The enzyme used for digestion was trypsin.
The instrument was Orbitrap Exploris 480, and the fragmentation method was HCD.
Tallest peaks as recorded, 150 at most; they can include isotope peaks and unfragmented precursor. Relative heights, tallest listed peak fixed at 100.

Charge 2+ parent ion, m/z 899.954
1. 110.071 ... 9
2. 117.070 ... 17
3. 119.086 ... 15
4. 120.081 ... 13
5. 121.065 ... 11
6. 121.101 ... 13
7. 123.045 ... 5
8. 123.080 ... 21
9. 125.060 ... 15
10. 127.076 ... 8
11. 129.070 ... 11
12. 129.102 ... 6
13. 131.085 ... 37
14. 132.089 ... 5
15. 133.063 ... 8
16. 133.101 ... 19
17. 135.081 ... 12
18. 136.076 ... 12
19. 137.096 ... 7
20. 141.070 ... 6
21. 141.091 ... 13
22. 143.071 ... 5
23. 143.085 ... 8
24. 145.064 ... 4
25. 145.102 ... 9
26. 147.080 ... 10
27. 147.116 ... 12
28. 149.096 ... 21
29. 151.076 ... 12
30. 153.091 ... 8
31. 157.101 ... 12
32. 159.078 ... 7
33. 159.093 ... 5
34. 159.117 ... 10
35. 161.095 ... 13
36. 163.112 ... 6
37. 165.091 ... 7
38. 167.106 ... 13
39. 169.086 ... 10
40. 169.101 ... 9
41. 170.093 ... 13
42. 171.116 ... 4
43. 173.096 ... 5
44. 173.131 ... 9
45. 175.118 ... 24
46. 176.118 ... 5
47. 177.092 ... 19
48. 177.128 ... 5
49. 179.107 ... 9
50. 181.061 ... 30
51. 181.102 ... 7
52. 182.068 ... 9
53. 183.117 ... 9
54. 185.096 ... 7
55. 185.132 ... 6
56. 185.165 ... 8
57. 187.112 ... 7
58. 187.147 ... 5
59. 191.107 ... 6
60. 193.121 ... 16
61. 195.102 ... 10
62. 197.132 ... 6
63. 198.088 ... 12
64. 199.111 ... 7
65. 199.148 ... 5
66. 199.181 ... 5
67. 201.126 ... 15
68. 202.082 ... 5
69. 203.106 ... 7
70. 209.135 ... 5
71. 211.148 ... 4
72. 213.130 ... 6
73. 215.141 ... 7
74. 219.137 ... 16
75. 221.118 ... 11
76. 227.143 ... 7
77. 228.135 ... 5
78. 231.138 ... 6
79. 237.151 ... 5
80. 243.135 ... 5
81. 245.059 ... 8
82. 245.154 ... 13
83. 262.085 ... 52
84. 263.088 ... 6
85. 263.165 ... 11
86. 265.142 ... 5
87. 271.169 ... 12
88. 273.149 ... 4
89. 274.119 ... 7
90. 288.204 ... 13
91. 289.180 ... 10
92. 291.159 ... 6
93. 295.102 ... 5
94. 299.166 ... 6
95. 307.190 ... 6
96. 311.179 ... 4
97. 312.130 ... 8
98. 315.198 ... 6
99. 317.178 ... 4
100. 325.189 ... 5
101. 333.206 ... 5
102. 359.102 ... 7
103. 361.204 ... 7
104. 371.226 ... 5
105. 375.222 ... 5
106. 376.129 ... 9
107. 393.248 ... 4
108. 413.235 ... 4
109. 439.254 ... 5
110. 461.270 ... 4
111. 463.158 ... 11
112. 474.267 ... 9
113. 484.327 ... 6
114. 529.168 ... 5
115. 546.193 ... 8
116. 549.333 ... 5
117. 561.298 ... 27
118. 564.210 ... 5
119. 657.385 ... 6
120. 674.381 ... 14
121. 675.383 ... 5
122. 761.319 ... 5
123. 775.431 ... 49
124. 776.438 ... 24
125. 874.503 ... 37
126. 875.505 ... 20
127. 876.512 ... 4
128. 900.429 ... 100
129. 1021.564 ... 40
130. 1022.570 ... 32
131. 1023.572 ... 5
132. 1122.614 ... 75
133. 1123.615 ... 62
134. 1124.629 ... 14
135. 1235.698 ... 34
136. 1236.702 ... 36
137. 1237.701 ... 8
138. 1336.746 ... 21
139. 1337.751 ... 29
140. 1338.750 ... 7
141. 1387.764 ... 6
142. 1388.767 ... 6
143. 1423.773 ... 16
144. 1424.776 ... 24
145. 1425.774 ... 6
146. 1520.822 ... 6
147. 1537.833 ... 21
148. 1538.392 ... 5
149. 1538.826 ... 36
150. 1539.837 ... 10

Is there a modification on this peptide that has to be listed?
Yes, record oxidation on M2.

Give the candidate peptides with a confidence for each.
NM(ox)NSTLTFVTLSGELR (confidence 0.99)

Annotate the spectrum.
immonium F = 120.08, y1 = 175.12, b2-CH4SO = 198.09, b2-NH3 = 245.06, b2 = 262.09, b2 iso1 = 263.09, y2 = 288.20, b3-CH4SO = 312.13, b3-NH3 = 359.10, b3 = 376.13, b4 = 463.16, y4 = 474.27, b5-H2O = 546.19, y5 = 561.30, b5 = 564.21, y6 = 674.38, y6 iso1 = 675.38, b7-NH3 = 761.32, y7 = 775.43, y7 iso1 = 776.44, y8 = 874.50, y8 iso1 = 875.51, y8 iso2 = 876.51, y9 = 1021.56, y9 iso1 = 1022.57, y9 iso2 = 1023.57, y10 = 1122.61, y10 iso1 = 1123.62, y11 = 1235.70, y11 iso1 = 1236.70, y11 iso2 = 1237.70, y12 = 1336.75, y12 iso1 = 1337.75, y12 iso2 = 1338.75, y13 = 1423.77, y13 iso1 = 1424.78, y13 iso2 = 1425.77, y14 = 1537.83, y14 iso1 = 1538.83, y14 iso2 = 1539.84

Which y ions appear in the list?
y1, y2, y4, y5, y6, y7, y8, y9, y10, y11, y12, y13 and y14.